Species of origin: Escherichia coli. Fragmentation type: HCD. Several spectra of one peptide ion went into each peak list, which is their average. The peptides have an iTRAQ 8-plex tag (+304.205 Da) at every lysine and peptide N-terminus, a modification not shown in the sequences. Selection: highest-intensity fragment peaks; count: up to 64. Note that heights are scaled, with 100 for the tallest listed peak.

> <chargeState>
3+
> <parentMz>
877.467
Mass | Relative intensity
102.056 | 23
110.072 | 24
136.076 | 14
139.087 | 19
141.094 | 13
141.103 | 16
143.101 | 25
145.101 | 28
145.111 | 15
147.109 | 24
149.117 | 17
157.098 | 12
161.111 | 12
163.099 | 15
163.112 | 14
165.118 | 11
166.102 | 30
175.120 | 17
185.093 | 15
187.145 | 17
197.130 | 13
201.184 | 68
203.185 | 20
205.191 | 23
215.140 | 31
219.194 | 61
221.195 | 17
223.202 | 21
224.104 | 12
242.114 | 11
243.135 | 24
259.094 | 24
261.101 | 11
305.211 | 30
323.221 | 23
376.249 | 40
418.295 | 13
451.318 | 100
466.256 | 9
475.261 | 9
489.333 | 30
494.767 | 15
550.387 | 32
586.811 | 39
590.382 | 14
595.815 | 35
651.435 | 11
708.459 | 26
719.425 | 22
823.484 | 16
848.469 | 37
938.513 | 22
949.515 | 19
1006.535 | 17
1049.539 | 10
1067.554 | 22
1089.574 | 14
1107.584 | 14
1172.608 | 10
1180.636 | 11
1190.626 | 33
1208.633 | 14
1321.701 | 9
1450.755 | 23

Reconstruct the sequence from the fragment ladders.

Precursor (3+) at m/z 877.467: neutral mass 2629.379 Da.

y fragments, read from the C-terminus, starting with one water and one proton (19.018):
y1 451.318: +432.300 = K(+304.21)
y2 550.387: +99.069 = V
y3 651.435: +101.048 = T
y4 708.459: +57.024 = G
y5 823.484: +115.025 = D
y6 938.513: +115.029 = D
y7 1067.554: +129.041 = E
y8 1180.636: +113.082 = L/I
Spacing between the final y ion and MH+: 1449.75 = an unresolved gap

b series (read from the N-terminus; start 1.007, a proton):
b1 376.249: +375.242 = A with the terminal +304.21
b2 489.333: +113.084 = L/I
b3 590.382: +101.049 = T
b4 719.425: +129.043 = E
b5 848.469: +129.044 = E
b6 949.515: +101.046 = T
b7 1006.535: +57.020 = G
b8 1107.584: +101.049 = T
b9 1208.633: +101.049 = T
b11 1450.755: +242.122 = a mass that would fit E + L/I

Partial sequence: ALTEETGTT{242.122}LEDDGTVK. L stands for leucine or isoleucine, which have the same mass.

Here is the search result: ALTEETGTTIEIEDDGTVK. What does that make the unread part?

- IE: calculated 242.127, observed 242.122
Whole peptide: calculated 2629.380 Da, measured 2629.379.

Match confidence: 99%
Fragment annotation:
y1 451.318
y2 550.387
y3 651.435
y4 708.459
y5 823.484
y6 938.513
y7 1067.554
y8 1180.636
b1 376.249
b2 489.333
b3 590.382
b4 719.425
b5 848.469
b6 949.515
b7 1006.535
b8 1107.584
b9 1208.633
b11 1450.755
y7-H2O 1049.539
b8-H2O 1089.574
b9-H2O 1190.626
imm. E 102.056
intact tag 305.211